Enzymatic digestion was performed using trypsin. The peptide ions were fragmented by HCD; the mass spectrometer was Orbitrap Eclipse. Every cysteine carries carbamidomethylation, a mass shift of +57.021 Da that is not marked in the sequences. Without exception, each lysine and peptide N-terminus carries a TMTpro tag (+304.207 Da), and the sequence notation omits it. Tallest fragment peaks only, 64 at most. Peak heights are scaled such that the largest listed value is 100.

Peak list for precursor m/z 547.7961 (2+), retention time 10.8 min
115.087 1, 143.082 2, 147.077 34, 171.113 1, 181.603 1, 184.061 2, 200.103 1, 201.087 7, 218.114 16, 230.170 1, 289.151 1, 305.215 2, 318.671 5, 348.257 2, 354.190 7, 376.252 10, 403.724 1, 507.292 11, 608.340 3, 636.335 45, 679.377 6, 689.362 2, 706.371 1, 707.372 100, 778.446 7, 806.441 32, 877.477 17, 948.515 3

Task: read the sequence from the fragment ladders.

Given a precursor m/z of 547.7961 and a charge of 2+, the neutral mass equals 1093.578 Da.

In the y series, reading runs from the C-terminus and begins at water plus a proton (19.018):
y1 147.077: +128.059 = Q
y2 218.114: +71.037 = A
y3 289.151: +71.037 = A
MH+ minus the last y ion: 805.43 = residues left unassigned

b series, N-terminal residue first, counted from a proton (1.007):
b1 376.252: +375.245 = A with the terminal +304.21
b2 507.292: +131.040 = M
b3 636.335: +129.043 = E
b4 707.372: +71.037 = A
b5 806.441: +99.069 = V
b6 877.477: +71.036 = A
b7 948.515: +71.038 = A
Step from the last b ion to MH+ less water: 128.06 = Q

The matching sequence is AMEAVAAQ, which has a calculated mass of 1093.576 Da.

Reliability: 99%
Interpreted peaks: {"int AA-CO": 115.09, "int AA": 143.08, "y1": 147.08, "int AV": 171.11, "y2-H2O": 200.10, "y2-NH3": 201.09, "y2": 218.11, "y3": 289.15, "cleaved tag": 305.22, "a1": 348.26, "b1": 376.25, "b2": 507.29, "a3": 608.34, "b3": 636.34, "a4": 679.38, "b4-H2O": 689.36, "b4": 707.37, "a5": 778.45, "b5": 806.44, "b6": 877.48, "b7": 948.52}